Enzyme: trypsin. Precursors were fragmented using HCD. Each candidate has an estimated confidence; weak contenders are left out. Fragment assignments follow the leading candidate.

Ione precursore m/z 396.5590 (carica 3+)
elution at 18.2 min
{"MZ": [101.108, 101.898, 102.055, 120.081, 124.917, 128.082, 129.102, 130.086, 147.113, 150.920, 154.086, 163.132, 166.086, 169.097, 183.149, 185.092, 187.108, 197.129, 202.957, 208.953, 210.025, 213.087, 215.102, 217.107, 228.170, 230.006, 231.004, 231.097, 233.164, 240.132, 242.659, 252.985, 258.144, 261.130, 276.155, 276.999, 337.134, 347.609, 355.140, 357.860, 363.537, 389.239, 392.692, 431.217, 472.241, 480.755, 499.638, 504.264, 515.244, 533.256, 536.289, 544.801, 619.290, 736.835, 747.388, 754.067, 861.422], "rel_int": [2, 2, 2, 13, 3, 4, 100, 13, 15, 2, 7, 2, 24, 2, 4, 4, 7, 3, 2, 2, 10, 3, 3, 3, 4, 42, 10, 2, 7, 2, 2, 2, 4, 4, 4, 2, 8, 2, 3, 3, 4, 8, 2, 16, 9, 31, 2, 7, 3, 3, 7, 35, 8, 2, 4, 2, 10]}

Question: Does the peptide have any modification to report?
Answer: Yes, it has deamidation on Q9.

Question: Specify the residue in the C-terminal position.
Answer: K (lysine).

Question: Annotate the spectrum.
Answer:
K immonium 101.11
y1-H2O 129.10
y1-NH3 130.09
y1 147.11
b2 228.17
y2-H2O 258.14
y2 276.16
y9+++ 363.54
y3 389.24
y7++ 431.22
y8-NH3++ 472.24
y8++ 480.76
y4 504.26
y9-NH3++ 536.29
y9++ 544.80
y5 619.29
y6 747.39
y7 861.42

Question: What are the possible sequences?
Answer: VKVNKDDIQ[Deamidated]K
Conf.: 99%